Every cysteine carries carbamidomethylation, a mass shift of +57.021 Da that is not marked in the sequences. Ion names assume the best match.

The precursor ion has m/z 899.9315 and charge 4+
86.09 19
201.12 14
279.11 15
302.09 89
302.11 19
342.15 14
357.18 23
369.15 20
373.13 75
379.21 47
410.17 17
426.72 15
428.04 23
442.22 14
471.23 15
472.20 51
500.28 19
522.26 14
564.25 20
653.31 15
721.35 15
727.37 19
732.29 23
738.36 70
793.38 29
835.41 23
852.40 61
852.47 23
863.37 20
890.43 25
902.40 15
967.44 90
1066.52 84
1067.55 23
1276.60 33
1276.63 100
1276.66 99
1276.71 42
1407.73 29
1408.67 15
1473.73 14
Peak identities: y3 = 379.21; y6 = 738.36; y7 = 852.40; y8 = 967.44; y11 = 1276.63; b4 = 373.13; b5 = 472.20; b8 = 863.37; b7-H2O = 732.29; b9-H2O = 902.40; int(DAAV) = 357.18; int(DFF) = 410.17; int(PFDFG) = 564.25
Proposed peptide: DDAAVYDLGNGTSVISTTDFFMPIVDNPFDFGR
Estimated confidence: fairly confident, 90%
Modifications: none; Molecular formula: C161H234N38O54S; Matched intensity: 44%; Bonds covered: 8 of 32; From protein: Selenide, water dikinase (selD, P66794); Neutral mass: 3595.697 Da; Residues the ladder does not order: D1-A4, Y6-L8, G9-M22, P23-V25, P28-D30, F31-R33

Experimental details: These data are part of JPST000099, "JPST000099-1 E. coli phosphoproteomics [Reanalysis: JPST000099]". The sample under study is from Escherichia coli. Sample details: extract: phosphopeptide enrichment. Proteins were digested with trypsin. Instrument used: TripleTOF 5600.